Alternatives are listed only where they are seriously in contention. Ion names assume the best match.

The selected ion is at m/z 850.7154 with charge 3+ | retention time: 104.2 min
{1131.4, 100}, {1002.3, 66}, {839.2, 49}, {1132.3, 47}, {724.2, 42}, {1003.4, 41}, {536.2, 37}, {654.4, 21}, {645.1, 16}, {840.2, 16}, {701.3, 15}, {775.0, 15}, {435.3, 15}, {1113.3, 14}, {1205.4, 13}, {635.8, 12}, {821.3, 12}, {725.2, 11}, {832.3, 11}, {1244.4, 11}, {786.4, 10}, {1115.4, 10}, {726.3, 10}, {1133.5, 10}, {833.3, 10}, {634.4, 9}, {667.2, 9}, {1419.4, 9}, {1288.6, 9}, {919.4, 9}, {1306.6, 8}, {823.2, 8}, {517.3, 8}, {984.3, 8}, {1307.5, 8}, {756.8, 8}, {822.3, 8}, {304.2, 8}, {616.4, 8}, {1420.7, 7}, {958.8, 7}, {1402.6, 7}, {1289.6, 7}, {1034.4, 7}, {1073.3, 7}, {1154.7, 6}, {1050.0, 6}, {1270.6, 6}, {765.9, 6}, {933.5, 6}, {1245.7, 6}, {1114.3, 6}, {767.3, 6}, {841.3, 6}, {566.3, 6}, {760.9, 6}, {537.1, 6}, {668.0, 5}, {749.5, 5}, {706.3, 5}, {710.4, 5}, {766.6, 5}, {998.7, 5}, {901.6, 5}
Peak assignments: 304.2: y2 +ER; 435.3: y3 +M; 536.2: y4 +T; 667.2: y5 +M; 724.2: y6 +G; 839.2: y7 +D; 1002.3: y8 +Y; 1131.4: y9 +E; 566.3: y9^2; 1244.4: y10 +I; 958.8: y16^2; 919.4: b7; 1034.4: b8 +D; 1205.4: b10 +GN; 1306.6: b11 +T; 710.4: b12^2 +I; 775.0: b13^2 +E; 706.3: y6-H2O; 821.3: y7-H2O; 984.3: y8-H2O; 1113.3: y9-H2O; 1288.6: b11-H2O; 1402.6: b12-NH3; 701.3: b12-H2O^2; 765.9: b13-H2O^2; 933.5: b16-H2O^2; 1115.4: b19-NH3^2 or b19-H2O^2; 537.1: y4 iso1; 725.2: y6 iso1; 840.2: y7 iso1; 1003.4: y8 iso1; 1132.3: y9 iso1; 1289.6: b11-H2O iso1; 1307.5: b11 iso1
Matches:
  ELYEVERDGNTIEYDGMTMER (prob. 99%)
Modifications: none; Error: +7.6 ppm; Matched intensity: 72%; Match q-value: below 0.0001; Protein: Uncharacterized lipoprotein YedD (yedD, P31063); Location: 95-115; Species: Escherichia coli

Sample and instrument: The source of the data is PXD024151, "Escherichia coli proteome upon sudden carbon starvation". This one is from Escherichia coli. Sample details: material: cells. The digest was prepared with trypsin. Peptides were fragmented with CID and the spectra were recorded on LTQ Orbitrap Elite. Fragment m/z values are accurate only to about 0.5.